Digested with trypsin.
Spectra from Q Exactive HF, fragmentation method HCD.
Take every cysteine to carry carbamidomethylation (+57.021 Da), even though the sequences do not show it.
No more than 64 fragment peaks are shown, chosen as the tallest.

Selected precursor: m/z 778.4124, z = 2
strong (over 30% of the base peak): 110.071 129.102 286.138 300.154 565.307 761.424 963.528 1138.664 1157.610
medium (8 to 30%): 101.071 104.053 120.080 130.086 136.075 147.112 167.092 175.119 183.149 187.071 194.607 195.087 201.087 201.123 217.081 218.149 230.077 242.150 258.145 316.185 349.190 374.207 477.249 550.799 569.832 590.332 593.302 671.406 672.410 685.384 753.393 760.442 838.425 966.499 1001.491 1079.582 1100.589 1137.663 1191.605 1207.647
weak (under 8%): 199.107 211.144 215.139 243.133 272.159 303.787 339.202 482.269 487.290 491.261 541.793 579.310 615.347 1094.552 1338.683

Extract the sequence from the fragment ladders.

At charge 2+, a precursor m/z of 778.4124 gives a neutral mass of 1554.810 Da.

We read the y series from the C-terminus, starting from water plus a proton (19.018):
y1 147.112: +128.094 = K
y2 218.149: +71.037 = A
y3 349.190: +131.041 = M
y4 477.249: +128.059 = Q
y5 590.332: +113.083 = L/I
y6 753.393: +163.061 = Y
y8 963.528: +210.135 = perhaps L/I + P (order unknown)
y9 1100.589: +137.061 = H
y10 1157.610: +57.021 = G
From the last y ion to the intact peptide (MH+): 398.21 = a gap, not read here

Reading from the N-terminal end, the b series starts at a proton (1.007):
b(n) 187.071: +186.064 = perhaps W, or A + D, or E + G (order unknown)
b(n) 300.154: +113.083 = L/I
b(n) 593.302: +293.148 = perhaps H + R (order unknown)
b(n) 966.499: +373.197 = a gap, not read here
b(n) 1079.582: +113.083 = L/I
b(n) 1207.647: +128.065 = Q
b(n) 1338.683: +131.036 = M
Remaining mass between the last b ion and MH+ - H2O: 199.12 = perhaps A + K (order unknown)

From b 300.154, y 1157.610 and the neutral mass: 99.06 = V

These singly charged ions give only part of the sequence: [186.064 Da]LVGH[210.135 Da]YLQMAK. Each L may be isoleucine.

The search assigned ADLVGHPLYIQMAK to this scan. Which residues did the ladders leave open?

186.064 = AD (calculated 186.064)
210.135 = PL (calculated 210.137)
The peptide's calculated mass is 1554.823 Da.

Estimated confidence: very strong
Fragment assignments:
101.071 → Imm-Q
104.053 → Imm-M
110.071 → Imm-H
129.102 → y1-H2O
130.086 → y1-NH3
136.075 → Imm-Y
147.112 → y1
167.092 → internal-GH-CO
183.149 → internal-PL-CO
187.071 → b2
195.087 → internal-GH
201.123 → y2-NH3
211.144 → internal-PL
218.149 → y2
242.150 → internal-IQ
272.159 → a3
300.154 → b3
349.190 → y3
374.207 → internal-PLY
477.249 → y4
482.269 → y8²⁺
487.290 → internal-PLYI
550.799 → y9²⁺
565.307 → a6
579.310 → y10²⁺
590.332 → y5
593.302 → b6
615.347 → internal-PLYIQ
685.384 → y12²⁺
753.393 → y6
963.528 → y8
966.499 → b9
1079.582 → b10
1100.589 → y9
1157.610 → y10
1207.647 → b11
1338.683 → b12